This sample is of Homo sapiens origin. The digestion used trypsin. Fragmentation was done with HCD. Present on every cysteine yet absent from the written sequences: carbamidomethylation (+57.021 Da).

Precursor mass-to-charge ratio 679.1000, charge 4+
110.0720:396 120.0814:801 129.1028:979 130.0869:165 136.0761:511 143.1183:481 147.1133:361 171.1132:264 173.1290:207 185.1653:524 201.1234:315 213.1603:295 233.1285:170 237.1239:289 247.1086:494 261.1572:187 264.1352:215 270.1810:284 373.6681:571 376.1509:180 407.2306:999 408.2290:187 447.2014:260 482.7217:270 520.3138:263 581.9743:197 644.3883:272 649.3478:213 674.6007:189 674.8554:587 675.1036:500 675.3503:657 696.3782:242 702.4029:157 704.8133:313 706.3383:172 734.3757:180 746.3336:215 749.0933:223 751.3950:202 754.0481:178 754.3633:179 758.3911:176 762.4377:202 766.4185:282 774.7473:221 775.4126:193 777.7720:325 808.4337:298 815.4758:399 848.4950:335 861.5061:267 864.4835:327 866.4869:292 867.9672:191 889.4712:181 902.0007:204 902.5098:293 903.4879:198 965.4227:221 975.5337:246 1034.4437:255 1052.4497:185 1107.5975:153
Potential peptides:
1. QYTSFHFASLEDVQAKVLEIPYK (0.99)
Mods: none; Backbone bonds with an ion: 12 of 22; Source protein: Serpin B3 (SERPINB3, P29508); Measured neutral mass: 2712.371 Da
Peak labels: 147.1133 (y_1), 407.2306 (y_3), 520.3138 (y_4), 649.3478 (y_5), 762.4377 (y_6), 861.5061 (y_7), 644.3883 (y_11 2+), 766.4185 (y_13 2+), 866.4869 (y_15 2+), 902.0007 (y_16 2+), 975.5337 (y_17 2+), 696.3782 (y_18 3+), 129.1028 (y_1-H2O), 130.0869 (y_1-NH3), 376.1509 (b_3-NH3), 746.3336 (b_6-H2O), 373.6681 (b_6-H2O 2+), 447.2014 (b_7-H2O 2+), 965.4227 (b_8-NH3), 482.7217 (b_8-H2O 2+), 1052.4497 (b_9-NH3), 704.8133 (b_12-H2O 2+), 264.1352 (a_2), 674.6007 (p-H2O 4+), 674.8554 (p-NH3 4+), 173.1290 (internal-SL-CO), 185.1653 (internal-VL-CO), 201.1234 (internal-SL), 213.1603 (internal-VL), 110.0720 (imm H), 120.0814 (imm F), 136.0761 (imm Y), 675.1036 (p-NH3 4+ iso1), 675.3503 (p-NH3 4+ iso2), 902.5098 (y_16 2+ iso1)